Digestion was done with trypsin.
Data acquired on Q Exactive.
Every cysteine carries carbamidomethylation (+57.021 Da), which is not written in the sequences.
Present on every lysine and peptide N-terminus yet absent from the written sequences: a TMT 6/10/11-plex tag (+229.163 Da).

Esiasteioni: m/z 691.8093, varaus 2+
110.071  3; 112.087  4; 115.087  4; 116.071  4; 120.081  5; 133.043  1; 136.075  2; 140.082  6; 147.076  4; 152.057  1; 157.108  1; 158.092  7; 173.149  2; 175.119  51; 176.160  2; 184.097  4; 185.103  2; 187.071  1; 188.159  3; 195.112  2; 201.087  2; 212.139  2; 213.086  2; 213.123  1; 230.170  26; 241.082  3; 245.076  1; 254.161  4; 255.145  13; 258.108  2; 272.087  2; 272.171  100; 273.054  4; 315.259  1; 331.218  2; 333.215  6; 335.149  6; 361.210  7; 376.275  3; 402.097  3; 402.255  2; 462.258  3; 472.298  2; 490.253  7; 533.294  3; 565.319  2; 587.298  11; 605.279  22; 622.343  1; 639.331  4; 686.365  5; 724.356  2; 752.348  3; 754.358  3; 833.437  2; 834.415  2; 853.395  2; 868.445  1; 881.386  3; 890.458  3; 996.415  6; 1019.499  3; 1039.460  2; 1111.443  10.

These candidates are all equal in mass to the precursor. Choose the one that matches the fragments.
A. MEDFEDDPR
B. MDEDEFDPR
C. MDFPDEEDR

(A)

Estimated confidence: 0.99
Ion assignments:
m/z 272.171: y2
m/z 175.119: y1
m/z 230.170: tag ion
m/z 605.279: b3
m/z 255.145: y2-NH3
m/z 1111.443: b7
m/z 158.092: y1-NH3
m/z 490.253: b2
m/z 361.210: b1
m/z 996.415: b6
m/z 333.215: a1
m/z 120.081: imm(F)
m/z 254.161: y2-H2O
m/z 112.087: imm(R-NH3)
m/z 881.386: b5
m/z 462.258: a2
m/z 752.348: b4
m/z 724.356: a4
m/z 213.086: int(DP)
m/z 853.395: a5
m/z 245.076: int(ED)
m/z 157.108: y1-H2O